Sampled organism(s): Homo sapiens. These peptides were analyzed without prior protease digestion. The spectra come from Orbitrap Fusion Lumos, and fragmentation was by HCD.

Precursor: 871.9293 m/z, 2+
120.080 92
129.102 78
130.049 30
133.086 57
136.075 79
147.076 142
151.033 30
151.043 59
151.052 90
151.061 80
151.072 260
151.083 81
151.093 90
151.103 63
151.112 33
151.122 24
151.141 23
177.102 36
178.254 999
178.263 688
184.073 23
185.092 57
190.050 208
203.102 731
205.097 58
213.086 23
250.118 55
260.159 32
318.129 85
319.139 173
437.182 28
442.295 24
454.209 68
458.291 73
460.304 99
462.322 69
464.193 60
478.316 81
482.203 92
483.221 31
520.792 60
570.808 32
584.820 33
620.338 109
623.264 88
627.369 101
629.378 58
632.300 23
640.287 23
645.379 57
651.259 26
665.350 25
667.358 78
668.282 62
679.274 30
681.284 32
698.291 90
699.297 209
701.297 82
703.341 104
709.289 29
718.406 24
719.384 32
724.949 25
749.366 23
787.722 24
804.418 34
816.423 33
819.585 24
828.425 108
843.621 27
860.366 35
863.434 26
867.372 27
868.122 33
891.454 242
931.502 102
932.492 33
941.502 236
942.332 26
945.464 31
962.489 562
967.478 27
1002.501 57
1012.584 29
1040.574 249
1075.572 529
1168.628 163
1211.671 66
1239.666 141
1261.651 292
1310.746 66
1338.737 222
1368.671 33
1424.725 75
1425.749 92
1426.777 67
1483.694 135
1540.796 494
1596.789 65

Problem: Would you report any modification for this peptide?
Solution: No.

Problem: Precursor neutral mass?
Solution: A neutral mass of 1741.844 Da follows from (m/z − 1.00728) × 2.

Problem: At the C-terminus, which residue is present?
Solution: Glutamine (Q)

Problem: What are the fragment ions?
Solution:
| m/z | ion |
|---|---|
| 120.08 | imm(F) |
| 130.05 | y1-NH3 |
| 136.08 | imm(Y) |
| 147.08 | y1 |
| 177.10 | a2 |
| 205.10 | b2 |
| 260.16 | y2 |
| 319.14 | b3 |
| 454.21 | a4 |
| 464.19 | b4-H2O |
| 482.20 | b4 |
| 640.29 | a5 |
| 651.26 | b5-NH3 |
| 668.28 | b5 |
| 804.42 | y7 |
| 891.45 | y8 |
| 945.46 | y9-NH3 |
| 962.49 | y9 |
| 1075.57 | y10 |
| 1261.65 | y11 |
| 1368.67 | b12 |
| 1424.73 | y12 |
| 1483.69 | b13 |
| 1596.79 | b14 |

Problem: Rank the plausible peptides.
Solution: GFNYWIASSRSVDLQ
Confidence: high, 99%
Further peaks fit a co-eluting peptide: NVERLSELVQAVSDPS (2+), giving y2 203.10, y3 318.13, b7 828.43, b8 941.50, b9 1040.57, b10 1168.63, b11 1239.67, b12 1338.74, b14 1540.80